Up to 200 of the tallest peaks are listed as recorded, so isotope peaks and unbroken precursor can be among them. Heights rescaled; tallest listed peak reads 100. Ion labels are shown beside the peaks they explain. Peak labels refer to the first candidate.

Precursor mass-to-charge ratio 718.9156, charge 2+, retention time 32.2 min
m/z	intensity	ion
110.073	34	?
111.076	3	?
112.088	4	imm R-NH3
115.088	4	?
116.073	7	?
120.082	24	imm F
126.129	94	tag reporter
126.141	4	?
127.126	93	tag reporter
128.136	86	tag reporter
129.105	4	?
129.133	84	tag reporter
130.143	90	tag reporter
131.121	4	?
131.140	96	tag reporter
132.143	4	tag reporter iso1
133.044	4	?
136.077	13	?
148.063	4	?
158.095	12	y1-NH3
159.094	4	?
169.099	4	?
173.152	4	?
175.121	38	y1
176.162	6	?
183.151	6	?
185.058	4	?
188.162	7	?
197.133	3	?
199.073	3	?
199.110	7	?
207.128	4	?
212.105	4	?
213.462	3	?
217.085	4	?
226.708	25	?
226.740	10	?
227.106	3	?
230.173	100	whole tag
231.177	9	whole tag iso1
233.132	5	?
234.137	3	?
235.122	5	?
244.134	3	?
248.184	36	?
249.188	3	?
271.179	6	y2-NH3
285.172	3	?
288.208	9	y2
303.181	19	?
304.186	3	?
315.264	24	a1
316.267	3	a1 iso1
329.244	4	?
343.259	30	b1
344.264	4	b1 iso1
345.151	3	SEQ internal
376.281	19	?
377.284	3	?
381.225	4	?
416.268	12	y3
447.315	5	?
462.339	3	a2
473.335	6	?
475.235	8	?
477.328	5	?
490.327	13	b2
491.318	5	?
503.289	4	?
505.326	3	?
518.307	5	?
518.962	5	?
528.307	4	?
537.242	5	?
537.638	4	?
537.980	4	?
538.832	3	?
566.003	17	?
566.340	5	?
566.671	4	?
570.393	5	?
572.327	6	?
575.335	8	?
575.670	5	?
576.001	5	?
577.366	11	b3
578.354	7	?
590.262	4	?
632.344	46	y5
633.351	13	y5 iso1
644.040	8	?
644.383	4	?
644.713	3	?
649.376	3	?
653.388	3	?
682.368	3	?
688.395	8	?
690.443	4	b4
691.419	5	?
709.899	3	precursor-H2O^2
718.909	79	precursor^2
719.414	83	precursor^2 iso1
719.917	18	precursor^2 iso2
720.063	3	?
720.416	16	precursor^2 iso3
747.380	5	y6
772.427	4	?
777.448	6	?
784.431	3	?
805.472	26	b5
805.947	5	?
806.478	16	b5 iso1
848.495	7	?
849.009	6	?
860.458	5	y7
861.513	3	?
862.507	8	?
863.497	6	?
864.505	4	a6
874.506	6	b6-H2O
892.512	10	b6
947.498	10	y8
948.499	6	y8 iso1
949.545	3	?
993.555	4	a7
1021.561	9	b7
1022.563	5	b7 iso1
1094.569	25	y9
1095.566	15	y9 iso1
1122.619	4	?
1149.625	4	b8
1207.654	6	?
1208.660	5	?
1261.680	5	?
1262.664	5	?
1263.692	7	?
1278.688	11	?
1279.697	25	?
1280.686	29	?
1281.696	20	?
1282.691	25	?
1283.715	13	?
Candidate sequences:
1) (tmt)-IFSLDSEQLR	99%
Modifications: a TMT 6/10/11-plex tag on the N-terminus
Bond coverage: 9 of 9
Precursor neutral mass: 1435.817 Da

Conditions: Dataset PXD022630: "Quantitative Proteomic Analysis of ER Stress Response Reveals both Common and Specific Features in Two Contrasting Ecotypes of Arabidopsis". The material is from Arabidopsis thaliana. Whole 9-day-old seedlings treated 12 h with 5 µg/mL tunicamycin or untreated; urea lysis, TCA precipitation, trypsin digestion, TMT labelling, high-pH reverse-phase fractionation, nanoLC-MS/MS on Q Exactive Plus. Enzyme used for proteolysis: trypsin. The method of fragmentation was HCD.